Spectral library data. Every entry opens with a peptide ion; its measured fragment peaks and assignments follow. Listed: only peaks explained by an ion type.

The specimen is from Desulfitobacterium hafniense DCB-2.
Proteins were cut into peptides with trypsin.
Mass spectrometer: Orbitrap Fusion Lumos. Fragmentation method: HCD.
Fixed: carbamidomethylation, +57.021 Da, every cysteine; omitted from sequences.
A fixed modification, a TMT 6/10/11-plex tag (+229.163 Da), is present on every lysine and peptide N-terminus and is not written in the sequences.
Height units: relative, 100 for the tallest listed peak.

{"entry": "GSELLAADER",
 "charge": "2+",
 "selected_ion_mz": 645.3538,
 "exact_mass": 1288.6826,
 "mz": [102.056, 112.088, 158.094, 175.120, 217.083, 230.172, 245.079, 286.153, 287.137, 287.194, 304.164, 346.232, 374.227, 402.165, 419.192, 475.275, 503.270, 561.267, 588.360, 616.355, 674.350, 701.444, 729.439, 787.434, 800.477, 871.513, 986.541, 1003.509],
 "intensity": [2, 2, 7, 38, 4, 34, 2, 5, 10, 5, 100, 2, 6, 3, 2, 9, 34, 4, 8, 38, 3, 6, 23, 5, 18, 6, 33, 3],
 "label": ["imm E", "imm R-NH3", "y1-NH3", "y1", "int(SE)", "tag ion", "int(DE)", "y2-H2O", "y2-NH3", "b1", "y2", "a2", "b2", "y3-NH3", "y3", "a3", "b3", "y5", "a4", "b4", "y6", "a5", "b5", "y7", "b6", "b7", "b8", "y9"]}
Certainty: 99%

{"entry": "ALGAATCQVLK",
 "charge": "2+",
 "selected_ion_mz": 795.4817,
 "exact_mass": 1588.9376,
 "mz": [133.044, 230.172, 242.151, 262.088, 273.214, 289.098, 301.210, 376.279, 386.299, 388.168, 390.146, 414.295, 471.317, 489.364, 514.359, 542.354, 585.396, 588.432, 613.392, 686.444, 696.428, 698.480, 714.440, 716.492, 846.475, 856.461, 874.472, 876.523, 974.536, 977.572, 1002.531, 1048.608, 1073.603, 1101.599, 1119.645, 1176.667, 1214.684, 1289.750],
 "intensity": [4, 100, 4, 5, 29, 10, 61, 50, 13, 6, 5, 28, 35, 35, 14, 40, 8, 20, 35, 3, 3, 3, 19, 8, 9, 4, 17, 18, 13, 13, 41, 10, 5, 24, 6, 12, 11, 9],
 "label": ["imm C(cam)", "tag ion", "int(LGA)", "int(TC)", "a1", "int(CQ)", "b1", "y1", "a2", "int(CQV)", "int(TCQ)", "b2", "b3", "y2", "a4", "b4", "a5", "y3", "b5", "a6", "b6-H2O", "y4-H2O", "b6", "y4", "a7", "b7-H2O", "b7", "y5", "a8", "y6", "b8", "y7", "a9", "b9", "y8", "y9", "b10", "y10"]}
Certainty: 99%

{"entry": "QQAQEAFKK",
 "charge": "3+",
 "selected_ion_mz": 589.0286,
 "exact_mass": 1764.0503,
 "mz": [230.171, 330.236, 358.231, 376.278, 458.296, 476.326, 486.291, 529.333, 557.328, 583.354, 604.881, 640.397, 640.899, 657.391, 685.387, 695.910, 696.411, 704.421, 733.538, 814.430, 880.609, 885.468, 951.645, 1032.538, 1080.685],
 "intensity": [100, 12, 26, 24, 5, 9, 20, 5, 10, 5, 4, 5, 5, 5, 12, 4, 6, 7, 5, 17, 4, 10, 7, 8, 5],
 "label": ["tag ion", "a1", "b1", "y1", "a2", "y4^2", "b2", "a3", "b3", "parent-NH3^3", "y6^2", "y7^2", "y7^2 isotope", "a4", "b4", "y8-NH3^2", "y8-NH3^2 isotope", "y8^2", "y2", "b5", "y3", "b6", "y4", "b7", "y5"]}
Certainty: 99%

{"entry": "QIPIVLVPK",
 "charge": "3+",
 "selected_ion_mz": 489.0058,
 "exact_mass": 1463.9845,
 "mz": [183.150, 185.166, 211.145, 213.161, 230.172, 237.170, 310.215, 330.236, 358.231, 376.278, 443.321, 471.316, 473.332, 568.370, 572.401, 653.460, 681.454, 685.486, 752.528, 780.523, 865.614, 893.608],
 "intensity": [2, 3, 1, 2, 17, 12, 1, 3, 22, 29, 5, 56, 100, 5, 5, 9, 54, 2, 7, 42, 1, 9],
 "label": ["int(IP-CO)", "int(IV-CO)", "int(IP)", "int(IV)", "tag ion", "y2^2", "int(PIV)", "a1", "b1", "y1", "a2", "b2", "y2", "b3", "y3", "a4", "b4", "y4", "a5", "b5", "a6", "b6"]}
Certainty: 99%